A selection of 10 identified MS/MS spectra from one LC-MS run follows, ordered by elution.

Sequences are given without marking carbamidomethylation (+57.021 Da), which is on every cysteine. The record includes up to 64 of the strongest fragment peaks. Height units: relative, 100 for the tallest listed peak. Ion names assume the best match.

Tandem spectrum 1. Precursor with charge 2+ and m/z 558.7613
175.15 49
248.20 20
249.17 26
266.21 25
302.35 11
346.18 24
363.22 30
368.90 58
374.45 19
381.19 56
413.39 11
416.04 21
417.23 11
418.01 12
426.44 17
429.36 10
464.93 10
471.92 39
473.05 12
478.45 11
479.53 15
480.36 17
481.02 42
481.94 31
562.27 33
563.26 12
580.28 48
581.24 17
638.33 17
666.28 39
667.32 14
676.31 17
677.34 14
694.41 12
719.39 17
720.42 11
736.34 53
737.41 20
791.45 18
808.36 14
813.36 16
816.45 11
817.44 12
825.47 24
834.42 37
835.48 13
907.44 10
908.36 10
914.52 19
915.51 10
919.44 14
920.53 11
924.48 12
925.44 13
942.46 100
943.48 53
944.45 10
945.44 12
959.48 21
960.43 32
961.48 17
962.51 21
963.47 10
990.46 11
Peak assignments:
175.15  y_1 +R
580.28  y_4 +EFE
736.34  y_5 +R
368.90  y_5 2+
426.44  y_6 2+ +D
266.21  b_2 +HQ
381.19  b_3 +D
666.28  b_5 +RE
813.36  b_6 +F
942.46  b_7 +E
471.92  b_7 2+
719.39  y_5-NH3
962.51  y_7-NH3
248.20  b_2-H2O
249.17  b_2-NH3
363.22  b_3-H2O
924.48  b_7-H2O
925.44  b_7-NH3
638.33  a_5
581.24  y_4 isotope
667.32  b_5 isotope
737.41  y_5 isotope
943.48  b_7 isotope
963.47  y_7-NH3 isotope
ID: HQDREFER
Certainty: firm, 99%
Runners-up: -

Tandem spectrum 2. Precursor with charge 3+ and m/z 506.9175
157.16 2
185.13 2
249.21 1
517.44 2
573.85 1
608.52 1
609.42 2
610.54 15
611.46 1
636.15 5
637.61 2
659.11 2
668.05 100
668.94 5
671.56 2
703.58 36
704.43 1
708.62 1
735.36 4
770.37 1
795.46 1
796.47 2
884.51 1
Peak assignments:
610.54  y_10 2+
668.05  y_11 2+ +D
703.58  y_12 2+ +A
185.13  b_2 +LA
ID: LADWM(ox)DRNPSVAK
Certainty: good, 90%
Runners-up: -

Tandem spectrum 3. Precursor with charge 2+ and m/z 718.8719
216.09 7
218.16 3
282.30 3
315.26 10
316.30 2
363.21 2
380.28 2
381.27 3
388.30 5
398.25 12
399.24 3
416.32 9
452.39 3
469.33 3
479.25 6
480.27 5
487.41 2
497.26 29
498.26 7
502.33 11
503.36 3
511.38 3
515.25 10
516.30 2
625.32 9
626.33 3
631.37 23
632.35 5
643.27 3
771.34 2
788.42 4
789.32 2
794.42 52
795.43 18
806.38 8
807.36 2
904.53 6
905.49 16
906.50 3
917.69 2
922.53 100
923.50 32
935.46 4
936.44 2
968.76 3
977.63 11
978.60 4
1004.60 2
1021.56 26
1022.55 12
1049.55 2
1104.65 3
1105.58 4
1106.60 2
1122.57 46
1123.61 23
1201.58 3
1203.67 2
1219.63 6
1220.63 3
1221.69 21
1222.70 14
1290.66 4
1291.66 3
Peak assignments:
218.16  y_2 +AK
502.33  y_5 +NGI
631.37  y_6 +E
794.42  y_7 +Y
922.53  y_8 +Q
1021.56  y_9 +V
511.38  y_9 2+
1122.57  y_10 +T
1221.69  y_11 +V
216.09  b_2 +SQ
315.26  b_3 +V
416.32  b_4 +T
515.25  b_5 +V
643.27  b_6 +Q
806.38  b_7 +Y
935.46  b_8 +E
1049.55  b_9 +N
1219.63  b_11 +GI
1290.66  b_12 +A
904.53  y_8-H2O
905.49  y_8-NH3
1004.60  y_9-NH3
1104.65  y_10-H2O
1105.58  y_10-NH3
1203.67  y_11-H2O
398.25  b_4-H2O
497.26  b_5-H2O
625.32  b_6-H2O
788.42  b_7-H2O
1201.58  b_11-H2O
487.41  a_5
503.36  y_5 isotope
516.30  b_5 isotope
632.35  y_6 isotope
795.43  y_7 isotope
807.36  b_7 isotope
906.50  y_8-NH3 isotope
923.50  y_8 isotope
936.44  b_8 isotope
1022.55  y_9 isotope
1123.61  y_10 isotope
1220.63  b_11 isotope
1222.70  y_11 isotope
1291.66  b_12 isotope
ID: SQVTVQYENGIAK
Certainty: firm, 99%
Runners-up: -

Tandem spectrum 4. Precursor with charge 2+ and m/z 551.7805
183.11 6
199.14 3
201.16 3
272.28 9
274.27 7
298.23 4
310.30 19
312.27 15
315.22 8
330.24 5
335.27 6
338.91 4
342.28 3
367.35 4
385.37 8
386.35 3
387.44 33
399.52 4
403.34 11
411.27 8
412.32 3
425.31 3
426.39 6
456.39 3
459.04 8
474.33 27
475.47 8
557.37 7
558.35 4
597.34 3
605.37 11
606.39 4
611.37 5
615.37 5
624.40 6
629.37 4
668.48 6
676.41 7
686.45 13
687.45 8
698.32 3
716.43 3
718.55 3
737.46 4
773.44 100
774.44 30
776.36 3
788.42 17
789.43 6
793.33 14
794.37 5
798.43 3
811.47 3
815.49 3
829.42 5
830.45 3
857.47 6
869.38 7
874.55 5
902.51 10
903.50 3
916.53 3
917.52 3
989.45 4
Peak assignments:
274.27  y_2 +VR
403.34  y_3 +E
474.33  y_4 +A
605.37  y_5 +M
676.41  y_6 +A
773.44  y_7 +P
387.44  y_7 2+
902.51  y_8 +E
989.45  y_9 +S
201.16  b_2 +LS
330.24  b_3 +E
629.37  b_6 +PAM
829.42  b_8 +AE
385.37  y_3-H2O
456.39  y_4-H2O
183.11  b_2-H2O
312.27  b_3-H2O
611.37  b_6-H2O
811.47  b_8-H2O
475.47  y_4 isotope
606.39  y_5 isotope
774.44  y_7 isotope
830.45  b_8 isotope
903.50  y_8 isotope
ID: LSEPAMAEVR
Certainty: firm, 99%
Runners-up: -

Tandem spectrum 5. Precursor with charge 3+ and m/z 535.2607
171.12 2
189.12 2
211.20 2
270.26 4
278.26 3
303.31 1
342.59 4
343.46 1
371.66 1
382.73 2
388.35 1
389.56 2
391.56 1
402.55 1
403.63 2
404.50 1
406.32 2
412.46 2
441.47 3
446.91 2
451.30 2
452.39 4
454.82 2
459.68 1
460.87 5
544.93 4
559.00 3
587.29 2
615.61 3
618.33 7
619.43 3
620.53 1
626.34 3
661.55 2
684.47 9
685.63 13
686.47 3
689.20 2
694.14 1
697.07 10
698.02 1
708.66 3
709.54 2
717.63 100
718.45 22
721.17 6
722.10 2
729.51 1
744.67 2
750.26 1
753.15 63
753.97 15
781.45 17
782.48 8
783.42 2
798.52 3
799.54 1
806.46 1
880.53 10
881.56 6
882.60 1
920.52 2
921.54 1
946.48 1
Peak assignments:
278.26  y_2 +MK
684.47  y_6
798.52  y_7 +N
615.61  y_10 2+ +HFM(ox)
717.63  y_12 2+ +GM(ox)
753.15  y_13 2+ +A
171.12  b_2 +VA
403.63  b_7 2+
460.87  b_8 2+ +N
559.00  b_10 2+ +PV
781.45  y_7-NH3
782.48  y_7-NH3 isotope
799.54  y_7 isotope
ID: VAGM(ox)HFM(ox)NPVPLMK
Certainty: good, 90%
Runners-up: -

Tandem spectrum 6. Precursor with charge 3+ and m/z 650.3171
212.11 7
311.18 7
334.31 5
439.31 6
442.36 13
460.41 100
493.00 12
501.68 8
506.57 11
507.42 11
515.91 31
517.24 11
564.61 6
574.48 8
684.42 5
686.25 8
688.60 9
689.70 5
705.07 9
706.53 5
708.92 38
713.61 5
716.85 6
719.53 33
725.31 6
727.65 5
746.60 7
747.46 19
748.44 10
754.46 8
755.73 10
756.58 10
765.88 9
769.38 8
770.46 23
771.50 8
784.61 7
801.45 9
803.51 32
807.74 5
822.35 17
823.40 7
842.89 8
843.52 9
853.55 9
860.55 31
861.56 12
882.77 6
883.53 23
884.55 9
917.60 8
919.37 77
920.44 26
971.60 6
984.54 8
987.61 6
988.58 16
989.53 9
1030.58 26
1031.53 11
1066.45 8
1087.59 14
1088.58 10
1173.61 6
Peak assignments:
725.31  y_5
822.35  y_6 +P
919.37  y_7 +P
460.41  y_7 2+
1066.45  y_8 +F
770.46  b_7
883.53  b_8 +I
442.36  b_8 2+
1030.58  b_9 +F
515.91  b_9 2+
564.61  b_10 2+ +P
771.50  b_7 isotope
884.55  b_8 isotope
920.44  y_7 isotope
1031.53  b_9 isotope
ID: VRGDNVEIFPPYEEER
Certainty: good, 90%
Runners-up: -

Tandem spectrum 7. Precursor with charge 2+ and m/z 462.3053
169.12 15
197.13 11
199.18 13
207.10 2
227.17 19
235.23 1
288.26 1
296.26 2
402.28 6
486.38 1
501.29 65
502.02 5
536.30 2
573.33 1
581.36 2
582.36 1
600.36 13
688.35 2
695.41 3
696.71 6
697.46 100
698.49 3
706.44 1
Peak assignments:
288.26  y_2 +LR
402.28  y_3 +N
501.29  y_4 +V
600.36  y_5 +V
697.46  y_6 +P
227.17  b_2 +II
199.18  a_2
296.26  a_3
698.49  y_6 isotope
ID: IIPVVNLR
Certainty: firm, 99%
Runners-up: -

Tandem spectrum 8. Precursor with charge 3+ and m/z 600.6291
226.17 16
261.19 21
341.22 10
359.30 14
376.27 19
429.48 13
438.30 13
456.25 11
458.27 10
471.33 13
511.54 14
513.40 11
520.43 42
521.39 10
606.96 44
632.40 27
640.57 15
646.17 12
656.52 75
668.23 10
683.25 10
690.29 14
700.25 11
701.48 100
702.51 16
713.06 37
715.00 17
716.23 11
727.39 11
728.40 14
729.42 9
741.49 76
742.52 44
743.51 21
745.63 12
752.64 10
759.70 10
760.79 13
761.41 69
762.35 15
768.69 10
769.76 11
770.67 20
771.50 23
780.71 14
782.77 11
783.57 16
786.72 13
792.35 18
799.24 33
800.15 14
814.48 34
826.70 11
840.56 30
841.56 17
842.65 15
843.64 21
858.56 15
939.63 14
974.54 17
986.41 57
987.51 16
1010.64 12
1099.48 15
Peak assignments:
261.19  y_3 +GGK
376.27  y_4 +D
701.48  y_7 +IVI
814.48  y_8 +L
520.43  y_10 2+ +PQ
761.41  b_6
986.41  b_8 +PQ
1099.48  b_9 +L
606.96  b_10 2+ +I
656.52  b_11 2+ +V
713.06  b_12 2+ +I
770.67  b_13 2+ +D
799.24  b_14 2+ +G
471.33  y_5-H2O
702.51  y_7 isotope
762.35  b_6 isotope
987.51  b_8 isotope
ID: HTEYDDPQLIVIDGGK
Certainty: firm, 99%
Runners-up: -

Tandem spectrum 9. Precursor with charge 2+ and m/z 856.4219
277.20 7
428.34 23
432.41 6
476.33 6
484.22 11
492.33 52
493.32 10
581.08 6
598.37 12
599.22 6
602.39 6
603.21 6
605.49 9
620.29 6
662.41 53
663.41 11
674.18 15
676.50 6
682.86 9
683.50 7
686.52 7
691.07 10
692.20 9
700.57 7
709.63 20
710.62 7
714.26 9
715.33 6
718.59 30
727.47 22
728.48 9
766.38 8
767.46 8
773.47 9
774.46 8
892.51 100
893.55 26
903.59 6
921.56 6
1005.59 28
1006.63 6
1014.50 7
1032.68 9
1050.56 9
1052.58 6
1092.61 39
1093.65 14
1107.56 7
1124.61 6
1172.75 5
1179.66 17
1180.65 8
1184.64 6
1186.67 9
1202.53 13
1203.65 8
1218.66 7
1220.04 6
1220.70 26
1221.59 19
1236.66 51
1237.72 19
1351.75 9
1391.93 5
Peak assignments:
492.33  y_4
605.49  y_5 +I
662.41  y_6 +G
892.51  y_8 +TE
1005.59  y_9 +I
1092.61  y_10 +S
1179.66  y_11 +S
1236.66  y_12 +G
682.86  y_13 2+ +Q
718.59  y_14 2+ +A
277.20  b_2 +FE
476.33  b_4 +AQ
620.29  b_6 +GS
921.56  b_9 +SIT
1050.56  b_10 +E
1107.56  b_11 +G
1220.70  b_12 +I
773.47  y_7-H2O
1218.66  y_12-H2O
709.63  y_14-H2O 2+
602.39  b_6-H2O
903.59  b_9-H2O
1202.53  b_12-H2O
493.32  y_4 isotope
663.41  y_6 isotope
893.55  y_8 isotope
1006.63  y_9 isotope
1093.65  y_10 isotope
1180.65  y_11 isotope
1203.65  b_12-H2O isotope
1221.59  b_12 isotope
1237.72  y_12 isotope
ID: FEAQGSSITEGIGIM(ox)R
Certainty: firm, 99%
Runners-up: -

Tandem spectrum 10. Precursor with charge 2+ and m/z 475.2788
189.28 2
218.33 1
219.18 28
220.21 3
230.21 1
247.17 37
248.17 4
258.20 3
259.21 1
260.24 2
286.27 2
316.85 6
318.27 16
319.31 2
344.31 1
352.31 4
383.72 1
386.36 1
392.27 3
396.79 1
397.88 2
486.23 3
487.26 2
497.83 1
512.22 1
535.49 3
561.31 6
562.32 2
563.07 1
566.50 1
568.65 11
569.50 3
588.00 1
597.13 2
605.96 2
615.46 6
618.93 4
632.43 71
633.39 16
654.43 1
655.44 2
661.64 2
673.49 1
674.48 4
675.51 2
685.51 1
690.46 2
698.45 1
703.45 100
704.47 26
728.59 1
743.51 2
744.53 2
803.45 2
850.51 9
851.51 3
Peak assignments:
535.49  y_4
632.43  y_5 +P
316.85  y_5 2+
703.45  y_6 +A
352.31  y_6 2+
850.51  y_7 +F
247.17  b_2 +VF
318.27  b_3 +A
803.45  b_7
258.20  y_2-NH3
615.46  y_5-NH3
219.18  a_2
633.39  y_5 isotope
704.47  y_6 isotope
851.51  y_7 isotope
ID: VFAPLFQK
Certainty: firm, 99%
Runners-up: -

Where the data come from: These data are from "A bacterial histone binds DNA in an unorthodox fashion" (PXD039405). Experimental condition: organism: Bdellovibrio bacteriovorus; material: cells; extract: sucrose gradient top fraction (soluble cytosolic proteins); method: LTQ Orbitrap Velos, CID, 120 min stepped gradient. Cleaved with trypsin. Note that fragmentation was by CID. Low-resolution MS/MS; allow 0.5 m/z on fragment masses.